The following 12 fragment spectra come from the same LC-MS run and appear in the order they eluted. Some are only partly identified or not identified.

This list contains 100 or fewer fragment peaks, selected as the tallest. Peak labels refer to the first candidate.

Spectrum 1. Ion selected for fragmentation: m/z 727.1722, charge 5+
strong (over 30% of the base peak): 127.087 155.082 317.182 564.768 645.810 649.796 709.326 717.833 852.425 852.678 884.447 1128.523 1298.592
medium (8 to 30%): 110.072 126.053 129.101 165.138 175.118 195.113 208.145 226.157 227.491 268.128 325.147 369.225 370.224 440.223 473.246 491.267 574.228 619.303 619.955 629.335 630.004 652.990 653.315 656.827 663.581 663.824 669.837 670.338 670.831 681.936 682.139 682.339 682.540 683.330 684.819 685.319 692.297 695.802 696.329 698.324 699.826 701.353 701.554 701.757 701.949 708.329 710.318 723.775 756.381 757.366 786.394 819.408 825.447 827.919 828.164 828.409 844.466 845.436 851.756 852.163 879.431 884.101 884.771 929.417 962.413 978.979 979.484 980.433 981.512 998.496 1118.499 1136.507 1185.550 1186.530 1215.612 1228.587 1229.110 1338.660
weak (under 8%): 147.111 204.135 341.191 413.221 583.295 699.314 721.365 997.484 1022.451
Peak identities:
imm H	110.072
y1-H2O	129.101
y1	147.111
y2	204.135
b2-H2O	208.145
b2	226.157
y3	341.191
y8 2+	440.223
b9 2+	491.267
y17 3+	652.990
y12 2+	669.837
y12 2+ iso1	670.338
y31 5+	681.936
y31 5+ iso1	682.139
y31 5+ iso2	682.339
y31 5+ iso3	682.540
y32 5+	701.353
y32 5+ iso1	701.554
y32 5+ iso2	701.757
y22 3+	819.408
b8	844.466
y23 3+	851.756
y8	879.431
y24 3+	884.101
y17 2+	978.979
y17 2+ iso1	979.484
b9	981.512
y22 2+	1228.587
y12	1338.660
Hits: {"KPPPAPQQHPPPPAPHPQQQHPPQHPQNQAHGK isolated at M+1": 0.85}
Modified residues: none
Cleavages seen: 12 of 32
Neutral mass: 3630.825 Da (M+1 peak)

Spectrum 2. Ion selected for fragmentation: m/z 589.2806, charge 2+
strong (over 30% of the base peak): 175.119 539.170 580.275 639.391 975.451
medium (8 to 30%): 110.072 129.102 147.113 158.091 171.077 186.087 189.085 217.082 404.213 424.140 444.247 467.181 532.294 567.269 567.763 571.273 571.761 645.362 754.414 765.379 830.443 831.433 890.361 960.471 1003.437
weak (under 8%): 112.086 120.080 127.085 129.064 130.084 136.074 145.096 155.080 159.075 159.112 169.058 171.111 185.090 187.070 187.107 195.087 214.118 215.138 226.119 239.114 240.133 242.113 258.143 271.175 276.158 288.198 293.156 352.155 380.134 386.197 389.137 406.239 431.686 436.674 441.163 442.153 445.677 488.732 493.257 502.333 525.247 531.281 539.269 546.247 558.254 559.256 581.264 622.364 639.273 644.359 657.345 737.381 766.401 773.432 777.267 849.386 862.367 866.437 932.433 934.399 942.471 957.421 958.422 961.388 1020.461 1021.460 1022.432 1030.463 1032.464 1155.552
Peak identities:
imm H	110.072
imm R-NH3	112.086
b2	129.064
a3	158.091
int(GT)	159.075
y1	175.119
b3	186.087
int(TL)	215.138
int(HT)	239.114
y2-NH3	271.175
y2	288.198
b8-H2O 2+	380.134
b8 2+	389.137
b5	424.140
b9-H2O 2+	436.674
b9 2+	445.677
y4	502.333
y9 2+	525.247
b6	539.170
parent-H2O 2+	580.275
y5-NH3	622.364
y5	639.391
y6-NH3	737.381
y6	754.414
b8	777.267
b9	890.361
y8-NH3	975.451
b10	1003.437
y9-NH3	1032.464
Hits: {"GAGTDDHTLIR with a sodium ion in place of a proton (+21.982 Da); the site is not settled": 0.90}
Neutral mass: 1176.547 Da

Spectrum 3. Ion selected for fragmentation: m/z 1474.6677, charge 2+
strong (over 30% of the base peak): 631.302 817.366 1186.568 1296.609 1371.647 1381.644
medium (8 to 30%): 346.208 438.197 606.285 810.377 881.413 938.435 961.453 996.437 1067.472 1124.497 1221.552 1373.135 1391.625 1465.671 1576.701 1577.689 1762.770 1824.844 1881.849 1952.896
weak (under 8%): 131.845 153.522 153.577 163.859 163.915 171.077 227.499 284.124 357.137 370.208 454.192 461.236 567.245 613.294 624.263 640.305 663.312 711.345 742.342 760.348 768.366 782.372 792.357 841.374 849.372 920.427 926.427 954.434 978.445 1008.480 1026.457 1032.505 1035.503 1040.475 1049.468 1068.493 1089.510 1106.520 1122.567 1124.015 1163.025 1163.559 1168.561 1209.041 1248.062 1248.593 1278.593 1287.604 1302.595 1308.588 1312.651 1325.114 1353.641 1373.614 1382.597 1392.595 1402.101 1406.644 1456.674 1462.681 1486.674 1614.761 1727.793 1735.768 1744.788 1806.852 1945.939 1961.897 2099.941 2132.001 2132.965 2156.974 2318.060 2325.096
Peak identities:
int(P[Oxidation]G)	171.077
y4	346.208
b4	357.137
int(P[Oxidation]GAK)	370.208
int(P[Oxidation]GPP[Oxidation]G)	438.197
b5	454.192
y5	461.236
b6	567.245
y7-H2O	613.294
b7	624.263
y7	631.302
y8-H2O	742.342
y8	760.348
b9	792.357
y9	817.366
b10	849.372
b11-H2O	978.445
b11	996.437
b12-H2O	1049.468
b12	1067.472
b13	1124.497
y26 2+	1163.025
y13-H2O	1168.561
y13	1186.568
b14	1221.552
y28 2+	1248.062
y29-H2O 2+	1287.604
y29 2+	1296.609
y30 2+	1325.114
y15-H2O	1353.641
y15	1371.647
y31-NH3 2+	1373.135
b16-H2O	1373.614
y31 2+	1381.644
b16	1391.625
b32-H2O 2+	1392.595
b17	1462.681
parent-H2O 2+	1465.671
y16	1486.674
b18	1577.689
y18	1614.761
y19	1727.793
b20-H2O	1744.788
b20	1762.770
y20-H2O	1806.852
y20	1824.844
y21	1881.849
y22	1952.896
y23	2099.941
b24	2132.001
y24	2156.974
b26	2318.060
y26	2325.096
Hits: {"GEP[Oxidation]GPP[Oxidation]GPAGFAGPP[Oxidation]GADGQP[Oxidation]GAKGEP[Oxidation]GDAGAK": 0.75}
Neutral mass: 2947.321 Da

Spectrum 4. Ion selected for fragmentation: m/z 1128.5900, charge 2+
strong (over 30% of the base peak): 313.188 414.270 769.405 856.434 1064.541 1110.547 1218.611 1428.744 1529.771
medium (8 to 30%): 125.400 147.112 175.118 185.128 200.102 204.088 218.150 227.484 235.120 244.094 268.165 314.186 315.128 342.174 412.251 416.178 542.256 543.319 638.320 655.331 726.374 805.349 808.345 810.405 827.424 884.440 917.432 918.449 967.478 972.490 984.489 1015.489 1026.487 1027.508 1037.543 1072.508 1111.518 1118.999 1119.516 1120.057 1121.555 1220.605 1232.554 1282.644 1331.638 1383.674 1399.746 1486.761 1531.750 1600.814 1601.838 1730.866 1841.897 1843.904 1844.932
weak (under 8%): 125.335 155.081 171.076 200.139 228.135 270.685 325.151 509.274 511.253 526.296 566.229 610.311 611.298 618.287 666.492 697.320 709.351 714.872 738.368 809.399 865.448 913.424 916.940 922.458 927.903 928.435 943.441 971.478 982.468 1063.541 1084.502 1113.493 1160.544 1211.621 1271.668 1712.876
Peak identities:
y1	147.112
b2	185.128
int(AQ)	200.102
y2-H2O	200.139
y2	218.150
int(QV)	228.135
int(PH)	235.120
int(NE)	244.094
int(PVA)	268.165
b3	313.188
int(NEA)	315.128
int(QVN)	342.174
b4	412.251
y4	414.270
int(NEAT)	416.178
b5-NH3	509.274
b5	526.296
y5	543.319
b6-NH3	638.320
b6	655.331
b7-NH3	709.351
y13 2+	714.872
b7	726.374
y7	769.405
b8-H2O	809.399
b8-NH3	810.405
b8	827.424
y8	856.434
y16 2+	865.448
y17 2+	922.458
y9-NH3	967.478
y9	984.489
y19-NH3 2+	1027.508
b10	1037.543
y10	1121.555
y11	1218.611
b12	1271.668
b13	1399.746
y13	1428.744
b14	1486.761
y14	1529.771
y15	1600.814
b16	1712.876
b17	1841.897
y17	1843.904
Hits: {"LAQVNEATPLPHQSPEEPVAK isolated at M+1": 0.99}
Modified residues: none
Cleavages seen: 16 of 20
Neutral mass: 2255.165 Da (M+1 peak)

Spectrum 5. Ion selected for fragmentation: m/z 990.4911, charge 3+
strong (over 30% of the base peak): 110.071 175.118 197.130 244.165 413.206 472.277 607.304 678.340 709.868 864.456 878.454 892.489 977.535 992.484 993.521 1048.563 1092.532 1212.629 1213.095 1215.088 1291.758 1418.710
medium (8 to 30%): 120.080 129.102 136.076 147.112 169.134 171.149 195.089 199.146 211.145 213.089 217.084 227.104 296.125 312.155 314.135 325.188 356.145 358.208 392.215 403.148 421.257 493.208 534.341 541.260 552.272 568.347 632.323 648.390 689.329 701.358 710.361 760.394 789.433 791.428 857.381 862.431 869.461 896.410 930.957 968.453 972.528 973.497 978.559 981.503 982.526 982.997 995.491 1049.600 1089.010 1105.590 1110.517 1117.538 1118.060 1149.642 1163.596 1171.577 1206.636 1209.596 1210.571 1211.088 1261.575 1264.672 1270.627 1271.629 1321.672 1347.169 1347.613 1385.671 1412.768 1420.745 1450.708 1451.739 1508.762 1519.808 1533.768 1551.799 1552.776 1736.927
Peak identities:
imm H	110.071
y1-H2O	129.102
y1	147.112
b2	195.089
int(TPD-H2O)	296.125
int(TPD)	314.135
y4	392.215
int(TN[Deamidated]GE)	403.148
b4	421.257
b5	534.341
int(PDTLN)	541.260
y6	607.304
b6	648.390
y7	678.340
y14-NH3 2+	701.358
y14 2+	709.868
y15 2+	760.394
y8	791.428
b8	864.456
y9	878.454
b9	977.535
y10	992.484
b10	1048.563
y11	1105.590
b11	1149.642
y12	1206.636
b12	1264.672
b13	1321.672
y14	1418.710
b14	1450.708
b15-H2O	1533.768
Hits: {"HGIILNSEIATN[Deamidated]GETPDTLNSIASQGSTK": 0.90}
Modified residues: deamidation on N12
Cleavages seen: 21 of 28
Neutral mass: 2968.451 Da

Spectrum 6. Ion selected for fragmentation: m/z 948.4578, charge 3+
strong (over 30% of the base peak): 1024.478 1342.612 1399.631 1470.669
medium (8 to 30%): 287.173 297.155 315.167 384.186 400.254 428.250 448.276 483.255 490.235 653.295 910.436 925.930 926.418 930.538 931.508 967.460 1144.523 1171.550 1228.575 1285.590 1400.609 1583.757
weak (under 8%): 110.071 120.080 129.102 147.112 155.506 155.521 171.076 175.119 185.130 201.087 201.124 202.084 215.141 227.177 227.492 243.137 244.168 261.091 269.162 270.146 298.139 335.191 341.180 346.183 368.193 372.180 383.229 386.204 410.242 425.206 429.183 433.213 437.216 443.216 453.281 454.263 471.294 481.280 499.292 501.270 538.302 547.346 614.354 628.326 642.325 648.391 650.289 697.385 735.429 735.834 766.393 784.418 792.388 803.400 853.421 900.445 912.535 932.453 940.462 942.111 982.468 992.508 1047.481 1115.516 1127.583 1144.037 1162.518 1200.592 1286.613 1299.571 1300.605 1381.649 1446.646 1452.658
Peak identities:
imm H	110.071
imm F	120.080
y1	175.119
a2	215.141
b2	243.137
y3	346.183
b3	372.180
b4-H2O	425.206
b4	443.216
b12 2+	642.325
y11 2+	650.289
y7	803.400
y16 2+	925.930
y8	932.453
parent-H2O 3+	942.111
y17 2+	982.468
b9	992.508
y9	1047.481
y19 2+	1115.516
y20 2+	1144.037
y10	1162.518
y21 2+	1200.592
y11	1299.571
y23 2+	1300.605
y12	1446.646
Hits: {"ELEALGHELPGHLFHDDELQTDGNR isolated at M+1": 0.90}
Modified residues: none
Cleavages seen: 16 of 24
Neutral mass: 2842.352 Da (M+1 peak)

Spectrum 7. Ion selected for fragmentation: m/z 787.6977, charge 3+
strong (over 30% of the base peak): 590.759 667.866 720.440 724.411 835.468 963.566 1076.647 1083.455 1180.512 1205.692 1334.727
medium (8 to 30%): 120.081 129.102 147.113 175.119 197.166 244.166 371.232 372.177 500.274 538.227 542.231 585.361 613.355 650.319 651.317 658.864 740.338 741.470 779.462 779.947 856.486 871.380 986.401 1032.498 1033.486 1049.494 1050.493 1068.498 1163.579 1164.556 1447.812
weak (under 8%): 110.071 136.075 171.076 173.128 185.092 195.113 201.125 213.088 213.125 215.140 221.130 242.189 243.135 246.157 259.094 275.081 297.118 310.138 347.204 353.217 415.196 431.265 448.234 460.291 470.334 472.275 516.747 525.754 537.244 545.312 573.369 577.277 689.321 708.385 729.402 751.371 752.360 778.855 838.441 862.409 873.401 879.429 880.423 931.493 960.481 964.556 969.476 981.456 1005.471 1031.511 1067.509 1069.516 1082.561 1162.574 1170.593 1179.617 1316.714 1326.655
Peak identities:
imm H	110.071
imm Y	136.075
y1	175.119
a2	201.125
int(PPD)	310.138
y3	448.234
b10-H2O 2+	525.754
b5	538.227
y8 2+	542.231
y4	577.277
y9 2+	590.759
b6	651.317
y5	740.338
b7	752.360
b8-H2O	862.409
y6	871.380
b8	880.423
b9	981.456
y7	986.401
b10-H2O	1050.493
b10	1068.498
y8	1083.455
b11-H2O	1163.579
b11-NH3	1164.556
y9	1180.512
Hits: {"LDGN[Deamidated]HITQTSLPPDMYEC[Carbamidomethyl]LR": 0.90, "LDGNHITQ[Deamidated]TSLPPDMYEC[Carbamidomethyl]LR": 0.05}
Too few site-determining ions to place the modification firmly.
Modified residues: deamidation on N4 and carbamidomethylation on C18
Cleavages seen: 14 of 19
Neutral mass: 2360.071 Da

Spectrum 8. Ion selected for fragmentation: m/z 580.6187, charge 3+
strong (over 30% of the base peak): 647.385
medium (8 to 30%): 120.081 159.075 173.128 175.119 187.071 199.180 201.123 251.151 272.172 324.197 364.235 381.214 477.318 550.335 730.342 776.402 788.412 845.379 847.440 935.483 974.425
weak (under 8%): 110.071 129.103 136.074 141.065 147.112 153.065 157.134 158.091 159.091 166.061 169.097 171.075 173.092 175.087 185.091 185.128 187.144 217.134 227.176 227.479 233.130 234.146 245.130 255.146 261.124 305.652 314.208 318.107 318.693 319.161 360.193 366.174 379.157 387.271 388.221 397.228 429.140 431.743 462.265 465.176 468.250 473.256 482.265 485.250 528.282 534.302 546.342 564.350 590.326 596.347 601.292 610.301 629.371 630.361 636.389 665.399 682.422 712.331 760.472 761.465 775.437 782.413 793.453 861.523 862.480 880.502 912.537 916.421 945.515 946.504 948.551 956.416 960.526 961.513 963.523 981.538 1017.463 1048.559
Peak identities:
imm H	110.071
imm F	120.081
y1-NH3	158.091
imm W	159.091
y1	175.119
a2	217.134
b2	245.130
y2-NH3	255.146
y2	272.172
b5 2+	305.652
y5	601.292
b5	610.301
y6-H2O	712.331
y6	730.342
y7	916.421
y8	1017.463
Hits: {"PFLDHLTWEAEEPR": 0.90}
Modified residues: none
Cleavages seen: 8 of 13
Neutral mass: 1738.834 Da

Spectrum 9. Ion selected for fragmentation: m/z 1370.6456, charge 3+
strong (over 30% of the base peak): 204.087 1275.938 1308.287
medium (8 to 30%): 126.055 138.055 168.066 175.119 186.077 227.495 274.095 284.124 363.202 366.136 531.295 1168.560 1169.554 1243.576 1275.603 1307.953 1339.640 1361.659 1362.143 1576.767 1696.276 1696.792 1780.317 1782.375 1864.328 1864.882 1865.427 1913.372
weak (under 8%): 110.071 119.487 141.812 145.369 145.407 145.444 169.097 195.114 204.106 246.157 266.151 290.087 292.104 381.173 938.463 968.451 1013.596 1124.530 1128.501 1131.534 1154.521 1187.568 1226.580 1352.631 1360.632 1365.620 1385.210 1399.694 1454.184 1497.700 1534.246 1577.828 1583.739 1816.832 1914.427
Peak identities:
y1	175.119
y2	246.157
b3	284.124
b4	381.173
y20 2+	1168.560
y35 3+	1275.603
y35 3+ iso1	1275.938
y36 3+	1307.953
y36 3+ iso1	1308.287
b15	1399.694
y25 2+	1454.184
y26 2+	1497.700
y14	1576.767
y28 2+	1583.739
y30 2+	1696.276
y30 2+ iso1	1696.792
y32 2+	1780.317
Hits: {"DAPPPAPAPQTASPTEEDRMPPYDEQTQAFINAAQEAR isolated at M+2": 0.90}
Modified residues: none
Cleavages seen: 13 of 37
Neutral mass: 4108.915 Da (M+2 peak)

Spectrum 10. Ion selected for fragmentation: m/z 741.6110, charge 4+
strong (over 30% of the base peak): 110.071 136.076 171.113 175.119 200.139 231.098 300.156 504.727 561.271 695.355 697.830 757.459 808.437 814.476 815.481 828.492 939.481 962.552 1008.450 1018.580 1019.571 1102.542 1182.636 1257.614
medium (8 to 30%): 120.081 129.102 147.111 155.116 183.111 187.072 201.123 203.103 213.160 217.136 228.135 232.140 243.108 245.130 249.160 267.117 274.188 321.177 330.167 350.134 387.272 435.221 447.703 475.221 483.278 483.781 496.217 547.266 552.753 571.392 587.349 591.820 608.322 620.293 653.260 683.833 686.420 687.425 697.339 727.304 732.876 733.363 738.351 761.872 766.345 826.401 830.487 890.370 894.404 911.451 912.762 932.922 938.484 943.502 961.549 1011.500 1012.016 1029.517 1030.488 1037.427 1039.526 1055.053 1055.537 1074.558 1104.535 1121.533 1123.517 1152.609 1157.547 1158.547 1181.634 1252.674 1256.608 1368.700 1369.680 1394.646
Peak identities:
imm H	110.071
imm F	120.081
imm Y	136.076
y1	175.119
a2	200.139
b2	228.135
y2	232.140
y6 3+	243.108
y4	475.221
y11 2+	697.830
y6	727.304
y12 2+	761.872
y7	890.370
y22 3+	912.762
y17-NH3 2+	1030.488
y8	1037.427
y11	1394.646
Hits: {"NIMDLYHQTEPVKPFLFYHDQN[Deamidated]GR": 0.85}
Modified residues: deamidation on N22
Cleavages seen: 9 of 23
Neutral mass: 2962.415 Da

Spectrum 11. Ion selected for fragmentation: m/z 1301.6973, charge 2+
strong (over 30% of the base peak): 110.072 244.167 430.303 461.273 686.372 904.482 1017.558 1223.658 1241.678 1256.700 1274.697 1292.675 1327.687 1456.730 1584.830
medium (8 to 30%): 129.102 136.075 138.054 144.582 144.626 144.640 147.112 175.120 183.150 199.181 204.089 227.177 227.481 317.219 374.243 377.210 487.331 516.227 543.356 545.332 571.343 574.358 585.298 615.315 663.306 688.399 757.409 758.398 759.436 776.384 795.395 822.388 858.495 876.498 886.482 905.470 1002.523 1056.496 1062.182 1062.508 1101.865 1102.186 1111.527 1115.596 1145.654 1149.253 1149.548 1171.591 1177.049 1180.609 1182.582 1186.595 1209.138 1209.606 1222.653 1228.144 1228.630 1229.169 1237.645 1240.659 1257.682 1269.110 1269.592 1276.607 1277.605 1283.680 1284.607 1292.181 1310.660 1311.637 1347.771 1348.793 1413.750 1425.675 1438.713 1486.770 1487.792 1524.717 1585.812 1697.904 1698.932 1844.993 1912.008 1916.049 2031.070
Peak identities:
y1-H2O	129.102
y1	147.112
y3	374.243
y4	461.273
b5	571.343
y5	574.358
b6	686.372
y6	688.399
b7	757.409
y7	759.436
b8-H2O	886.482
b8	904.482
y9	1002.523
b9	1017.558
y10	1115.596
b10	1145.654
b21 2+	1171.591
y21 2+	1180.609
b22 2+	1228.144
y22-NH3 2+	1228.630
b11-H2O	1256.700
b11-NH3	1257.682
b11	1274.697
parent-H2O 2+	1292.181
parent-NH3 2+	1292.675
y12-NH3	1310.660
y12	1327.687
y13-H2O	1438.713
y13	1456.730
b13	1486.770
y14	1584.830
y15	1697.904
y16	1844.993
y17	1916.049
y18	2031.070
Hits: {"KISELDAFLKEPDLNEANLSNLK isolated at M+1": 0.99}
Modified residues: none
Cleavages seen: 17 of 22
Neutral mass: 2601.380 Da (M+1 peak)

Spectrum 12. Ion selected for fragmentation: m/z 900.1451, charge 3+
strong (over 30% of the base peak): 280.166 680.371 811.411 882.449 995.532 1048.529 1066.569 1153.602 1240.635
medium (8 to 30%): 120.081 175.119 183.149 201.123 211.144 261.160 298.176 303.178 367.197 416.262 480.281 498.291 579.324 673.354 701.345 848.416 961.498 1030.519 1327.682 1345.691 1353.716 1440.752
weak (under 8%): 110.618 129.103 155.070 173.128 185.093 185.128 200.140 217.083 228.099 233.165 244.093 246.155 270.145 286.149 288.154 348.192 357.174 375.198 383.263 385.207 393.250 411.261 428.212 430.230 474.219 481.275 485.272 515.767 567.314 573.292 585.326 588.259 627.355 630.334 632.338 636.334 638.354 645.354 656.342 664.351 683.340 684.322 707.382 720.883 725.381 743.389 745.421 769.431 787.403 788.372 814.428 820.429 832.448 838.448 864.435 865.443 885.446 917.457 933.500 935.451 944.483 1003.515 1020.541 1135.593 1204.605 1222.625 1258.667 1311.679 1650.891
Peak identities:
imm F	120.081
int(LS-CO)	173.128
y1	175.119
int(PL-CO)	183.149
int(SP)	185.093
int(AL)	185.128
int(LS)	201.123
int(PL)	211.144
b2	217.083
int(IF-CO)	233.165
int(EN)	244.093
y2	246.155
int(IF)	261.160
int(SIS-H2O)	270.145
int(LSP-H2O)	280.166
y3-NH3	286.149
int(SIS)	288.154
int(LSP)	298.176
y3	303.178
int(FLS)	348.192
int(ENI)	357.174
int(SPLS)	385.207
int(LSPL)	411.261
y4	416.262
b4	474.219
int(KENI)	485.272
int(PLSIS)	498.291
b9-H2O 2+	515.767
b10 2+	573.292
y5	579.324
int(PLSISS)	585.326
b5	588.259
b12-H2O 2+	664.351
b12 2+	673.354
y6	680.371
b6-H2O	683.340
b6-NH3	684.322
b6	701.345
y14 2+	720.883
y7	811.411
b7	848.416
y8-H2O	864.435
y8	882.449
a8	933.500
b8	961.498
y9	995.532
a9	1020.541
b9-H2O	1030.519
b9	1048.529
y10	1066.569
y11-H2O	1135.593
y11	1153.602
y12-H2O	1222.625
y12	1240.635
b11	1258.667
b12-H2O	1327.682
b12	1345.691
y13	1353.716
y14	1440.752
y16	1650.891
Hits: {"SEKENIFLSPLSISSALAMTYLGAR": 0.75}
Neutral mass: 2697.413 Da

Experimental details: Source organism: Bos taurus. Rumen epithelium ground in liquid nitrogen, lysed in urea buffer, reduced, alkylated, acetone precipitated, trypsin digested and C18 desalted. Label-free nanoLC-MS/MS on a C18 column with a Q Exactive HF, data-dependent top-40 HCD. Experimental condition: strain: Holstein; material: rumen epithelium. The protease used was trypsin. Spectra were acquired by HCD fragmentation; the instrument was Q Exactive HF.